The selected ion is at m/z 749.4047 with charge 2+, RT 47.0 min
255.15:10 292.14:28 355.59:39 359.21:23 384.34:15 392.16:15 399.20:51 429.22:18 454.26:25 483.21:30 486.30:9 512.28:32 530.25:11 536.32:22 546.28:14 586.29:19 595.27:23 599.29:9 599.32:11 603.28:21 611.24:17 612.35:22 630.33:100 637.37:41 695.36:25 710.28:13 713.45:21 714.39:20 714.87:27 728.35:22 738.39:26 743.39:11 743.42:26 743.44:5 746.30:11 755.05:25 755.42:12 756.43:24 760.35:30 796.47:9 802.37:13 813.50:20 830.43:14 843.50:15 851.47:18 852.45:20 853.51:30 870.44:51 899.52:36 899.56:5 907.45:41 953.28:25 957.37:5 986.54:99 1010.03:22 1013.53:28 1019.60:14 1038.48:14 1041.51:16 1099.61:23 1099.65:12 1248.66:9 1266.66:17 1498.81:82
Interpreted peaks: 399.20 b3+; 512.28 b4+; 599.32 b5+; 630.33 y6+; 738.39 b7-NH3+; 743.39 y7+; 851.47 b8-NH3+; 986.54 y10+; 1099.61 y11+; 1248.66 b12-H2O+; 1266.66 b12+
Candidates, best first:
* [Carbamidomethyl]-NNLISGVIPSDVGR: doubtful
Neutral mass: 1496.795 Da

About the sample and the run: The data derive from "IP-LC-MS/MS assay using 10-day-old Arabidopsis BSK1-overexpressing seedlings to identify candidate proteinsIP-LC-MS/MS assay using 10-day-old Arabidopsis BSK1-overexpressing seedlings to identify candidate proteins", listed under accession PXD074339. Origin (species): Arabidopsis thaliana. Sample conditions: material: seedlings; time: 10 days; extract: anti-GFP immunoprecipitation. Enzymatic digestion was performed using trypsin. MS/MS on timsTOF Pro, fragmentation by CID.